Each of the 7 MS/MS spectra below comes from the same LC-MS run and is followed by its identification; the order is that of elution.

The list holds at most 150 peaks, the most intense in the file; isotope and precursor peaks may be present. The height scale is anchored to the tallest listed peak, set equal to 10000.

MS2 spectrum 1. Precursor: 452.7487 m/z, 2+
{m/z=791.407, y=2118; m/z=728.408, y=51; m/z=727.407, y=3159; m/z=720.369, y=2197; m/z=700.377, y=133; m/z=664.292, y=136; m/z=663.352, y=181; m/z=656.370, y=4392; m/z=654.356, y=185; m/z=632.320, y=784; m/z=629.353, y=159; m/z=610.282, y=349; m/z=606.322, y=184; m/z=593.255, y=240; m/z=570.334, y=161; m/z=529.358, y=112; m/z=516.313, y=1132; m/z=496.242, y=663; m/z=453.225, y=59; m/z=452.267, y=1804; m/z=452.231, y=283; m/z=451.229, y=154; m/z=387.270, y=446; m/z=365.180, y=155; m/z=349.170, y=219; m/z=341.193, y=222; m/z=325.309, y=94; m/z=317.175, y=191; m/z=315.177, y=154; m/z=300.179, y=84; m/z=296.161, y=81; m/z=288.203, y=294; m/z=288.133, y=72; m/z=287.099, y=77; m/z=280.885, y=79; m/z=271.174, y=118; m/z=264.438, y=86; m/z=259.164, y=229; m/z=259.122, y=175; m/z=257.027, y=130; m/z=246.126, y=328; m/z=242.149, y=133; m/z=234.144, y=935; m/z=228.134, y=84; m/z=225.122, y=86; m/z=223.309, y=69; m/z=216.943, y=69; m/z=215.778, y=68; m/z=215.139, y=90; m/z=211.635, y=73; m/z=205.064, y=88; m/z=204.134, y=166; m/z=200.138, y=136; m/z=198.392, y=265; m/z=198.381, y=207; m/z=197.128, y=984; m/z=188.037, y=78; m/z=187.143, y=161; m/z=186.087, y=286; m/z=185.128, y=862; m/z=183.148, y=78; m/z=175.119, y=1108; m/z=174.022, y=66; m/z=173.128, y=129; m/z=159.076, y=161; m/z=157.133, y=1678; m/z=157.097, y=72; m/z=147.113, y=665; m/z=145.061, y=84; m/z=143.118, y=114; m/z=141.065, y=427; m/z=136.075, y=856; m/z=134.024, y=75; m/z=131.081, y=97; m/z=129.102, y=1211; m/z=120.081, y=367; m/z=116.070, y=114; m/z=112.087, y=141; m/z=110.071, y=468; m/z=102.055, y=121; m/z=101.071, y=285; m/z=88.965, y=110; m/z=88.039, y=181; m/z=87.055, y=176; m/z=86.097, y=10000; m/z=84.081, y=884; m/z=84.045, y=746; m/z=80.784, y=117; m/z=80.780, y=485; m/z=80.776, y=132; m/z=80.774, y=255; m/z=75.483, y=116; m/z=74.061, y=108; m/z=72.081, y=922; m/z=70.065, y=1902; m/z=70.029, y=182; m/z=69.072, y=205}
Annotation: 72.081 = Imm-V, 84.045 = Imm-E-18, 86.097 = Imm-L/I, 102.055 = Imm-E, 112.087 = Imm-R-17, 157.133 = a2, 175.119 = y1, 185.128 = b2, 205.064 = internal GM[+15.9949], 242.149 = b3, 271.174 = y2-17, 288.203 = y2, 387.270 = y3, 516.313 = y4, 656.370 = y6-64, 663.352 = y5, 720.369 = y6, 727.407 = y7-64, 728.408 = y7-64+i, 791.407 = y7
Candidate: IAGM[+15.9949]EVLR, probability 99%
Chemical formula: C38H69N11O12S | Precursor error: -2.1 ppm | Intensity explained: 58% | Protein: Putative heat shock protein 70 (Hsp70) (A0A3Q0KK62)

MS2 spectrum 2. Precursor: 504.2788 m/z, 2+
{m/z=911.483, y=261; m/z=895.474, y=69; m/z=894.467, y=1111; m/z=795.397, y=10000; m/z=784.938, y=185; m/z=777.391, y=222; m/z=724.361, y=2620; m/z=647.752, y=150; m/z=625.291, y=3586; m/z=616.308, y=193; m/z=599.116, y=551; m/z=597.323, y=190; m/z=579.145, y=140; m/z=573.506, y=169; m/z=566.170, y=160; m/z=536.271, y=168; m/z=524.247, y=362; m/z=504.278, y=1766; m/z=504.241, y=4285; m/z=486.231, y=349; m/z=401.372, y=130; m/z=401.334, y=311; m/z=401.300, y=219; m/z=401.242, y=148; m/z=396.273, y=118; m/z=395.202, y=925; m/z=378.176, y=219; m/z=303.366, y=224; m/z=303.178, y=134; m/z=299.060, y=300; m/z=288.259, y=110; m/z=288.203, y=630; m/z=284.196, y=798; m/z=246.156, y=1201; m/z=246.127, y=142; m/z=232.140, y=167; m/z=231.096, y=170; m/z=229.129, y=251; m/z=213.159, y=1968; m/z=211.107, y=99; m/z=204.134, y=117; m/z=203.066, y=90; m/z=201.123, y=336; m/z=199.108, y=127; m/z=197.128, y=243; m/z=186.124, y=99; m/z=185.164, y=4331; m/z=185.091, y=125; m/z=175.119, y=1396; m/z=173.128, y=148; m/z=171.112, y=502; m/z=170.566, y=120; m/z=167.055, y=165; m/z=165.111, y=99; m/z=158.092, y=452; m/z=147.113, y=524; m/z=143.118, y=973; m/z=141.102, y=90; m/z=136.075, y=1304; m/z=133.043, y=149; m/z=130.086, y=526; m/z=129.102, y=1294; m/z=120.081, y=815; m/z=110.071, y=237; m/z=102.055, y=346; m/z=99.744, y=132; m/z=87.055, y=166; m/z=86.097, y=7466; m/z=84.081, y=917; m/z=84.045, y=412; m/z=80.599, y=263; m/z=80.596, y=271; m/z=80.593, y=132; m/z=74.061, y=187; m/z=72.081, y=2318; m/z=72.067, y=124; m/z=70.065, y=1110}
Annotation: 72.081 = Imm-V, 74.061 = Imm-T, 84.045 = Imm-E-18, 86.097 = Imm-L/I, 102.055 = Imm-E, 136.075 = Imm-Y, 143.118 = internal VA-28, 158.092 = y1-17, 171.112 = internal VA, 173.128 = internal VT-28, 175.119 = y1, 185.164 = a2, 201.123 = internal VT, 213.159 = b2, 231.096 = internal TE, 232.140 = y2, 284.196 = b3, 378.176 = y3-17, 395.202 = y3, 504.278 = p^2, 524.247 = y4, 625.291 = y5, 724.361 = y6, 777.391 = y7-18, 795.397 = y7, 894.467 = y8, 895.474 = y8+i
Candidate: IVAVTEYGR, probability 99%
Chemical formula: C45H74N12O14 | Precursor error: -1.7 ppm | Intensity explained: 70% | Protein: Serine/threonine kinase (A0A3Q0KQ72)

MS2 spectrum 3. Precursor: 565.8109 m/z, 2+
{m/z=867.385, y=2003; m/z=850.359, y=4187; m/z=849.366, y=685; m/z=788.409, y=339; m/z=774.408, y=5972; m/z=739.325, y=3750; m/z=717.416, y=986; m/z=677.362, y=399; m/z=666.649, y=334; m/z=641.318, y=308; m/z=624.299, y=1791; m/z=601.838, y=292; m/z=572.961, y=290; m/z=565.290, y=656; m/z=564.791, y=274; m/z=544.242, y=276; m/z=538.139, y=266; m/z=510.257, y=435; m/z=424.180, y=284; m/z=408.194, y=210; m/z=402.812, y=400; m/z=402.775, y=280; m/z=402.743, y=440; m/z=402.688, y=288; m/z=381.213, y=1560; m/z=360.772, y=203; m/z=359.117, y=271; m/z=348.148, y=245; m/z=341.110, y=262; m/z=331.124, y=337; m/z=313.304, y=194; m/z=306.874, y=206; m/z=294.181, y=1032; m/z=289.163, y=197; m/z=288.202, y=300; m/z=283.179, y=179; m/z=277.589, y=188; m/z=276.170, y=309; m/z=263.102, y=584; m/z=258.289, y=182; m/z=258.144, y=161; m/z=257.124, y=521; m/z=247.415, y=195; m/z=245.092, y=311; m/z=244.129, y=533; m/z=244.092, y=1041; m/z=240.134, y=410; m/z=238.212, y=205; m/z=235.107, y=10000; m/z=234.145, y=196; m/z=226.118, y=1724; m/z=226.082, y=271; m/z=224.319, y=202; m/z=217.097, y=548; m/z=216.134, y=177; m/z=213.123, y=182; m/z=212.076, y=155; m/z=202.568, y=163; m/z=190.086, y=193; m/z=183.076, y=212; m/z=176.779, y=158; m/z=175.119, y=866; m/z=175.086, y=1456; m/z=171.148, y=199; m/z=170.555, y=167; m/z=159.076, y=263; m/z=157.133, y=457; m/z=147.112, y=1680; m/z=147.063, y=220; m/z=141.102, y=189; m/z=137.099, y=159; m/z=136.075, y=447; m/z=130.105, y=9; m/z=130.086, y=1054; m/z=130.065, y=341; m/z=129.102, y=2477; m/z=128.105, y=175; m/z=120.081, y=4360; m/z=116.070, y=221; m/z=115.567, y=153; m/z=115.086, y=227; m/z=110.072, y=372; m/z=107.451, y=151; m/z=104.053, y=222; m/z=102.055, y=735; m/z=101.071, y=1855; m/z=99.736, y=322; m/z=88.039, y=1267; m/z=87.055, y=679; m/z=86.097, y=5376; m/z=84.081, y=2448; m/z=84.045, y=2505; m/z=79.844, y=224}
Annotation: 86.097 = Imm-L/I, 175.119 = y1, 216.134 = a3, 226.118 = b3-18, 244.129 = b3, 288.202 = y2, 677.362 = y7, 774.408 = y8
Candidate: GSVIPGTGSSIR, probability 90%
Chemical formula: C47H83N15O17 | Precursor error: -1.7 ppm | Intensity explained: 19% | Protein: Leucine-rich repeat flightless-interacting protein 2 (A0A5K4F4D7)
Likely also present: DFQDNESFK (2+, m/z 565.24): 147.112 = y1, 263.102 = b2, 294.181 = y2, 381.213 = y3, 510.257 = y4, 624.299 = y5, 739.325 = y6, 867.385 = y7

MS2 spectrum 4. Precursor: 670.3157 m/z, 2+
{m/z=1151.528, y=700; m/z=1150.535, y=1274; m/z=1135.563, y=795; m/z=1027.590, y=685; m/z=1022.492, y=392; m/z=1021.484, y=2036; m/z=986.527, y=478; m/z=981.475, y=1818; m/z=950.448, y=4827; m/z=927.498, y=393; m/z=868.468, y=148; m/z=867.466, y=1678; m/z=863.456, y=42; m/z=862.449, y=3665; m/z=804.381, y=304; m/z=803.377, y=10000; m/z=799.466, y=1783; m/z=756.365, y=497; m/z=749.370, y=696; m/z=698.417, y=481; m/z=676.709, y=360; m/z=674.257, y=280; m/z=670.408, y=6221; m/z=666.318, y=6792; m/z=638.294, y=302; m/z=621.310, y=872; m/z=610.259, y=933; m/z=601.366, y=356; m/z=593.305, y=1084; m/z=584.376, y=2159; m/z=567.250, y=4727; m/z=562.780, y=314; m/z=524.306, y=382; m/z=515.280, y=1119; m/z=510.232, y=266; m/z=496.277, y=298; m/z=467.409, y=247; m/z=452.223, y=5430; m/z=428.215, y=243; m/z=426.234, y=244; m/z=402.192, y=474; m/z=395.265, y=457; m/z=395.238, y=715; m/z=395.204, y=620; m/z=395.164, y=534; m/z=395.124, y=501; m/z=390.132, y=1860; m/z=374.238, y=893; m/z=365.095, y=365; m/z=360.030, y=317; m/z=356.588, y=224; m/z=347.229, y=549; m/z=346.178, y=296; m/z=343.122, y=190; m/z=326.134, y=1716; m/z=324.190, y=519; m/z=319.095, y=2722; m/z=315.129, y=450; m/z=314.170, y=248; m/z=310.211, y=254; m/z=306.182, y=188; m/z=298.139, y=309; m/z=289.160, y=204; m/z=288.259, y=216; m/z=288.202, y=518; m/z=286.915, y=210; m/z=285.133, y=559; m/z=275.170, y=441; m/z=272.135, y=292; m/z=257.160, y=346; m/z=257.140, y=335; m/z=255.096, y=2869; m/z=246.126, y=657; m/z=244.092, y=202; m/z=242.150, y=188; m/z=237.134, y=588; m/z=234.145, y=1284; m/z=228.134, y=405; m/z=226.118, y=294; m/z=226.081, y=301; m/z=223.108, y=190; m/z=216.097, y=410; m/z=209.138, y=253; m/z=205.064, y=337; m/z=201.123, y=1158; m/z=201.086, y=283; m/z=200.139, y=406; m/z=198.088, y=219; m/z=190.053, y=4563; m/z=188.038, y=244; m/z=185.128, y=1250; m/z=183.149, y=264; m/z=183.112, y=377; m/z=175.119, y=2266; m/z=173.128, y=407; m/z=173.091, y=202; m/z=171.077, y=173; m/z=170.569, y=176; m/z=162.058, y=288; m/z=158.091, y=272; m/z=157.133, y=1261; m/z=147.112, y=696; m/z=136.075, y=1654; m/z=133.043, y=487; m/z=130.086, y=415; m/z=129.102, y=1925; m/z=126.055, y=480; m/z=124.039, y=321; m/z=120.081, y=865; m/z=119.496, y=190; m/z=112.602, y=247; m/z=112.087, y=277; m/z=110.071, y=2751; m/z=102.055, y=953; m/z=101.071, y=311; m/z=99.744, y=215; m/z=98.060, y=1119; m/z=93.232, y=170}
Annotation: 101.071 = Imm-Q, 112.087 = Imm-R-17, 120.081 = Imm-F, 133.043 = Imm-C(cam), 158.091 = y1-17, 175.119 = y1, 205.064 = b2, 365.095 = b3, 621.310 = y5, 749.370 = y6, 862.449 = y7, 863.456 = y7+i, 1135.563 = y9
Candidate: GM[+15.9949]C[+57.0215]ILQFNNAR, probability 90%
Chemical formula: C55H90N18O17S2 | Precursor error: -0.3 ppm | Intensity explained: 10%
Likely also present: LAENLTNPIVQK (2+, m/z 670.38): 147.112 = y1, 185.128 = b2, 275.170 = y2, 314.170 = b3, 374.238 = y3, 428.215 = b4, 584.376 = y5, 698.417 = y6, 799.466 = y7

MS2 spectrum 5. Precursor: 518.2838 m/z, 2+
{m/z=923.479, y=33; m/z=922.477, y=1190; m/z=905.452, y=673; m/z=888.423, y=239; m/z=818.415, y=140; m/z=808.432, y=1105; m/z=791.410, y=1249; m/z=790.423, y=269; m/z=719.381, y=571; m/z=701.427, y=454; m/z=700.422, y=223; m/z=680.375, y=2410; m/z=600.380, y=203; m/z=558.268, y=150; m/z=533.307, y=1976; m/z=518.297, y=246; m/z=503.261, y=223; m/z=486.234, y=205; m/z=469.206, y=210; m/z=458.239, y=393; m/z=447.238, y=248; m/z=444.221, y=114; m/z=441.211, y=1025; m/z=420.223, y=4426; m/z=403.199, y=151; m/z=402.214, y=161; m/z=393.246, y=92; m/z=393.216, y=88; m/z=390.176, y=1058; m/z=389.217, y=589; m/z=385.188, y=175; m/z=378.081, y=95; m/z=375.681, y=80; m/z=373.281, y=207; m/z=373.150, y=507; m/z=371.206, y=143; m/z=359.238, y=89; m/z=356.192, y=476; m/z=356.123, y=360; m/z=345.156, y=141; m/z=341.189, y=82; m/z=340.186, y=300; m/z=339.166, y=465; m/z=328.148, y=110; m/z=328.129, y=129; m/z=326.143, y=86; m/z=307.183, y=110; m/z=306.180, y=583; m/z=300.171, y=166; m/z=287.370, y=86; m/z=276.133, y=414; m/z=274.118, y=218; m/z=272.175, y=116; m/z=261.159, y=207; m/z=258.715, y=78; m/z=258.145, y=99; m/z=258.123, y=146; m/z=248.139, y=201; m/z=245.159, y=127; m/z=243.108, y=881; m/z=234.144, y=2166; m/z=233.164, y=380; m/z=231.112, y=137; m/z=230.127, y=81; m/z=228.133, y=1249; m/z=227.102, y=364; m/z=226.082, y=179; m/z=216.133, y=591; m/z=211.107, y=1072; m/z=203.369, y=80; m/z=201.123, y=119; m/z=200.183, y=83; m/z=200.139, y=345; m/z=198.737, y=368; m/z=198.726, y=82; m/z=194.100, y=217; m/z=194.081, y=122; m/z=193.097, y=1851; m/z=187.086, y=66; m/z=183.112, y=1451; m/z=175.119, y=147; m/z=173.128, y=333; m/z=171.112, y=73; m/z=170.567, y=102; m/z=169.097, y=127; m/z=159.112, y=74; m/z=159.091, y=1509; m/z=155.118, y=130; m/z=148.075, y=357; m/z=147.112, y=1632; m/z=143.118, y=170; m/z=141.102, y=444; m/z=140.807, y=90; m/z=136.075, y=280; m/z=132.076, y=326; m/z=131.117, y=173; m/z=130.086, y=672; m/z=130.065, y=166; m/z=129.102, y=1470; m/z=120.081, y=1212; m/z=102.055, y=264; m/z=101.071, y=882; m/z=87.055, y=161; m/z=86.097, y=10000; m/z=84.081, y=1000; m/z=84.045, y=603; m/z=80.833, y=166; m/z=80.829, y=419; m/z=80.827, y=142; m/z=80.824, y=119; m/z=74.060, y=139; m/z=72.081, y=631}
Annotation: 84.045 = Imm-Q-17, 84.081 = Imm-K-17, 86.097 = Imm-L/I, 87.055 = Imm-N, 101.071 = Imm-Q, 120.081 = Imm-F, 129.102 = y1-18, 130.086 = y1-17, 147.112 = y1, 159.091 = Imm-W, 200.139 = a2, 211.107 = b2-17, 216.133 = y2-18, 228.133 = b2, 233.164 = internal FI-28, 234.144 = y2, 243.108 = internal NQ, 248.139 = internal QF-28, 261.159 = internal FI, 272.175 = internal IW-28, 274.118 = internal WS, 276.133 = internal QF, 300.171 = internal IW, 339.166 = b3-17, 356.192 = b3, 389.217 = internal QFI, 390.176 = internal NQF, 402.214 = y3-18, 403.199 = y3-17, 420.223 = y3, 447.238 = internal FIW, 486.234 = b4-17, 503.261 = b4, 533.307 = y4, 680.375 = y5, 790.423 = y6-18, 791.410 = y6-17, 808.432 = y6, 905.452 = y7-17, 922.477 = y7, 923.479 = y7+i
Candidate: LNQFIWSK, probability 99%
Chemical formula: C50H74N12O12 | Precursor error: -1.8 ppm | Intensity explained: 71% | Protein: Large ribosomal subunit protein eL31 (G4LWK0)

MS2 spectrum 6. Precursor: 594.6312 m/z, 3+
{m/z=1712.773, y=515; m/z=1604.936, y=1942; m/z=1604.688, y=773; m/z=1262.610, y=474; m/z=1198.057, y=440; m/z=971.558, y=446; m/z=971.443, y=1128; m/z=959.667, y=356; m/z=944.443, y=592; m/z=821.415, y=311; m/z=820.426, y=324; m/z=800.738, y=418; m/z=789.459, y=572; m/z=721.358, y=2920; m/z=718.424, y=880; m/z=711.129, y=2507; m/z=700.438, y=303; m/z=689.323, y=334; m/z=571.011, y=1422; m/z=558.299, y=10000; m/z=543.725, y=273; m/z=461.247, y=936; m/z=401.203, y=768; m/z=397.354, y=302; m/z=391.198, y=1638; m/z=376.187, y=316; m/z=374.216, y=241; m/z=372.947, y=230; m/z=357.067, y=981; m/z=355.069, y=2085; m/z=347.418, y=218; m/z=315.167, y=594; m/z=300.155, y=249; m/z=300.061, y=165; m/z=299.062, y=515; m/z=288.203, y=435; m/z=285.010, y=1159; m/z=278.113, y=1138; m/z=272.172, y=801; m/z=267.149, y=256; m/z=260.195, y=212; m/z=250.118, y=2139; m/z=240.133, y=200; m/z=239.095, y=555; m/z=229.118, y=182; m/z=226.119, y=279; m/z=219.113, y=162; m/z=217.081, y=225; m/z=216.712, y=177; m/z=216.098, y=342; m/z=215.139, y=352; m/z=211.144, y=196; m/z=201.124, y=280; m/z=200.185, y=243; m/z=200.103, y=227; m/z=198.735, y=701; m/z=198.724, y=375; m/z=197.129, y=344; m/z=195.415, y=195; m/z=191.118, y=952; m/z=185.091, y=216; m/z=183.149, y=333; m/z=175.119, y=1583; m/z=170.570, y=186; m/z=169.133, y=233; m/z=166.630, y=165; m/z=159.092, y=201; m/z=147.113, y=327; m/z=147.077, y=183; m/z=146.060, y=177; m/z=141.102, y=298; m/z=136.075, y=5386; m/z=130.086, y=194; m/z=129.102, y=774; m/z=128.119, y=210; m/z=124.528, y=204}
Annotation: 136.075 = Imm-Y, 175.119 = y1, 185.091 = internal PS, 200.103 = internal AQ, 201.124 = internal LD-28, 216.098 = internal TN, 229.118 = internal LD, 250.118 = a2, 278.113 = b2, 315.167 = internal TNV, 374.216 = y3, 391.198 = b3, 461.247 = y4, 558.299 = y5, 721.358 = y6, 820.426 = y7, 944.443 = b8-18
Candidate: NYILDQTNVYPSAQR, probability 99%
Chemical formula: C78H120N22O26 | Precursor error: -1.5 ppm | Intensity explained: 49% | Protein: Uncharacterized protein (A0A5K4FCX7)

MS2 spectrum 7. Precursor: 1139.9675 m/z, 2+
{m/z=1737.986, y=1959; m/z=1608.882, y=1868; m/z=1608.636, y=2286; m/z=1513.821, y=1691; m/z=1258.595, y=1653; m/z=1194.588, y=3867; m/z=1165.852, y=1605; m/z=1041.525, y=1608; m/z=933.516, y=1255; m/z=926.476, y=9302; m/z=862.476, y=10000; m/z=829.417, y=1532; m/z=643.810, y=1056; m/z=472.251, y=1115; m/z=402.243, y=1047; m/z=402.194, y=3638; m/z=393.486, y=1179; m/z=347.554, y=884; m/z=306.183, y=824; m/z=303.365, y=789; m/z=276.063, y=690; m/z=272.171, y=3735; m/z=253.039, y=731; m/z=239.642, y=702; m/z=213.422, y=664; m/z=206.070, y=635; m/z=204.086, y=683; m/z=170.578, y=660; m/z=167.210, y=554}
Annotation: 272.171 = y2, 276.063 = b2, 472.251 = y4, 829.417 = y7, 862.476 = y8-64, 926.476 = y8, 933.516 = y9-64, 1194.588 = y11-64, 1258.595 = y11
Candidate: DC[+57.0215]SDGEDELTC[+57.0215]APPM[+15.9949]IAEPR, probability 90%
Chemical formula: C90H143N25O38S3 | Precursor error: +0.7 ppm | Intensity explained: 57%

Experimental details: Source species: Schistosoma mansoni. The sample: material: esophageal fragment of adult worm; time: adult, 45 days after mouse infection. The digesting enzyme was trypsin. Instrument of acquisition: Q Exactive HF.